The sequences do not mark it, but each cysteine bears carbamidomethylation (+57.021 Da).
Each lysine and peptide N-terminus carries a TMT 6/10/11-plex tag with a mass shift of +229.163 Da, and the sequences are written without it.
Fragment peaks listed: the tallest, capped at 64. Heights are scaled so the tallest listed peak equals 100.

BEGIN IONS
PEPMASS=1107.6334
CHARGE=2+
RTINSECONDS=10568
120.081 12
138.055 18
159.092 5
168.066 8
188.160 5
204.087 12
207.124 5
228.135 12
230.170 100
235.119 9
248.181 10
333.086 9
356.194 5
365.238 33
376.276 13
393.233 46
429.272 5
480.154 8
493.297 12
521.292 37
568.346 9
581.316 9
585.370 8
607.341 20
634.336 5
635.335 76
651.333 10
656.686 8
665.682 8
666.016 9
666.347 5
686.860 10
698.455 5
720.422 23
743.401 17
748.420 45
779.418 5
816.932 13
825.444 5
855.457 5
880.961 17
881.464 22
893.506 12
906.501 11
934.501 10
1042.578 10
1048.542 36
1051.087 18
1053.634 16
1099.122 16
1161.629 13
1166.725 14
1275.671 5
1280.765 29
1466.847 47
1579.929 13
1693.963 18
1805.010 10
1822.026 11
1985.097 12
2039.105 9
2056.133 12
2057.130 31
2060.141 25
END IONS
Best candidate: YQNIWNINLQLRPSLI
Reliability: near certain
Modifications: only the fixed ones
Formula: C100[13C]4H165N26[15N]O26
Explained intensity: 65%
Bond coverage: 11 of 15
Organism: Homo sapiens
Cleavage: one end was not made by the enzyme
Order not shown by the fragments: L9-Q10, P13-I16
Ion assignments: imm W = 159.092 | internal NI = 228.135 | tag ion = 230.170 | internal QNI = 356.194 | a1 = 365.238 | b1 = 393.233 | y4 = 429.272 | a2 = 493.297 | b2 = 521.292 | y5-NH3 = 568.346 | y5 = 585.370 | a3 = 607.341 | b3 = 635.335 | y6 = 698.455 | a4 = 720.422 | b4 = 748.420 | b12++ = 893.506 | a5 = 906.501 | b5 = 934.501 | b6 = 1048.542 | y9 = 1053.634 | prec-NH3++ = 1099.122 | b7 = 1161.629 | y10 = 1166.725 | b8 = 1275.671 | y11 = 1280.765 | y12 = 1466.847 | y13 = 1579.929 | y14 = 1693.963 | y15-NH3 = 1805.010 | y15 = 1822.026

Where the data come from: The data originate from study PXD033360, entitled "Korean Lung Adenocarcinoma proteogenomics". The sample material stems from Homo sapiens. The digestion used trypsin. The instrument in this experiment was Q Exactive; ions were fragmented by HCD.